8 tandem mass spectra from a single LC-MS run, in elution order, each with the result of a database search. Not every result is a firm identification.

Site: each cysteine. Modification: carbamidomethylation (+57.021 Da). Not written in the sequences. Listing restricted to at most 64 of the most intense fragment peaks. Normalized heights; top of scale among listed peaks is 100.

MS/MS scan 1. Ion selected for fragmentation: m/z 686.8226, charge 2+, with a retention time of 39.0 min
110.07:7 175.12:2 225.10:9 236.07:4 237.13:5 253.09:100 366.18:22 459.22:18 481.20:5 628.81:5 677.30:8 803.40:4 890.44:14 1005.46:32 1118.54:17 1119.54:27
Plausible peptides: unidentified

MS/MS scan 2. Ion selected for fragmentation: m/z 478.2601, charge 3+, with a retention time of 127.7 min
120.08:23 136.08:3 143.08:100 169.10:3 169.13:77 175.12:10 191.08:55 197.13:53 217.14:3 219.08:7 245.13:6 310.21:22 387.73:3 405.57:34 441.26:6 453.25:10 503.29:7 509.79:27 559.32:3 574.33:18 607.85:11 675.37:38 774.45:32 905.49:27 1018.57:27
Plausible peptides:
1) SMPVLMVTAEAKR: 80%
2) AM(ox)PVLMVTAEAKR: 20%
Another sequence also explains some of the peaks.
Peak identities for the first candidate: 169.13 PV-CO internal; 191.08 a2; 197.13 PV internal; 675.37 y6; 405.57 y11+++; 774.45 y7; 509.79 y9++; 1018.57 y9; 905.49 y8; 310.21 PVL internal; 574.33 y5; 607.85 y11++; 175.12 y1; 453.25 y8++; 503.29 y4; 219.08 b2; 245.13 LM internal; 441.26 MPVL internal; 559.32 y10++; 217.14 LM-CO internal; 387.73 y7++

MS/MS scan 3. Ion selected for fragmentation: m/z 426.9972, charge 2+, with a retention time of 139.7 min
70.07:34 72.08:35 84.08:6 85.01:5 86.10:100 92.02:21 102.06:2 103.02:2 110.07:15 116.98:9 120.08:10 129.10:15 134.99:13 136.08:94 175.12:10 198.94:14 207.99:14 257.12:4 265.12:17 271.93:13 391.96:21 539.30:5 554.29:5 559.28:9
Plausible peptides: unassigned

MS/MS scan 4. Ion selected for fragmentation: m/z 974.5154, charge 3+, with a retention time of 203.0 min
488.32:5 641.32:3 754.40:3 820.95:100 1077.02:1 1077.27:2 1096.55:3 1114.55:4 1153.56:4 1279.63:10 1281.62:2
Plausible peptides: no confident match

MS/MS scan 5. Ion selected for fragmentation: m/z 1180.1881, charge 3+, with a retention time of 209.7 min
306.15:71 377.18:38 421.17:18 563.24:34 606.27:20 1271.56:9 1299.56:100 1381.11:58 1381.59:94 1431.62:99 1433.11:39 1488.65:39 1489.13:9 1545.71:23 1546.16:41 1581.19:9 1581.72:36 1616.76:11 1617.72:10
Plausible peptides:
1) AAYAADITYGTNNEFGFDYLRDNMAFSQDEK at M+1: 90%
Mods: none | Backbone bonds with an ion: 8 of 30 | Order not fixed by the main ion series: A1-Y3, A5-D6, G10-D18, Y19-F26, S27-K31
Peak identities: 1299.56 y22++; 1431.62 y24++; 306.15 b3; 1381.11 y23++; 377.18 b4; 563.24 b6; 606.27 y5; 421.17 YAAD internal; 1616.76 y13; 1581.19 y27++

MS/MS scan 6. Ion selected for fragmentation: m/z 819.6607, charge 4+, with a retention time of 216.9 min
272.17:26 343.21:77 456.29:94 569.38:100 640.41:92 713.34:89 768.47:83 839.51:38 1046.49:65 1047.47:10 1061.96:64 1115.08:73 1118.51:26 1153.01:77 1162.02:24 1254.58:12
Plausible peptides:
1) SRNEPFESVPMANDHPDQAISLAQALLAPR at M+1: 90%
Mods: none | Backbone bonds with an ion: 11 of 29 | Order not fixed by the main ion series: S1-V9, P10-A19, P29-R30
Peak identities: 569.38 y5; 456.29 y4; 640.41 y6; 713.34 b6-H2O; 768.47 y7; 343.21 y3; 1153.01 b21-H2O++; 1115.08 y21++; 1046.49 b9; 1061.96 b19++; 839.51 y8; 272.17 y2; 1118.51 b20++; 1162.02 b21++

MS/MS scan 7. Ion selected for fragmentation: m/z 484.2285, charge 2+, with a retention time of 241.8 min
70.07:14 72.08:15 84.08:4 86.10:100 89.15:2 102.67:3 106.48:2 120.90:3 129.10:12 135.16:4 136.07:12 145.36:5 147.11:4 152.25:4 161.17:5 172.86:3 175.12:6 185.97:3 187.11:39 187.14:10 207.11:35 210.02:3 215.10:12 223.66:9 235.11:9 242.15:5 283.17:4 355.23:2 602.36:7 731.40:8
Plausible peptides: no reliable match

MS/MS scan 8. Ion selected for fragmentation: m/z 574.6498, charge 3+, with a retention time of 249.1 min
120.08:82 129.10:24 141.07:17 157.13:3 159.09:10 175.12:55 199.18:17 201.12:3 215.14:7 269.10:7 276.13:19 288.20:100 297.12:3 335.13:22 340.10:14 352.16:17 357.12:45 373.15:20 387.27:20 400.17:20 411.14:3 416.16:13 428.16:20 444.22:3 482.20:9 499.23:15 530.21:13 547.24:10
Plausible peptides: no peptide assigned

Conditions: Taxon: Pseudomonas putida KT2440. The sample: strain: PaW85 (KT2440 isogenic); material: whole cells; genotype: wild type; medium: M9 glucose + casamino acids; time: mid-log phase. The protease used was trypsin. Instrument of acquisition: LTQ Orbitrap XL.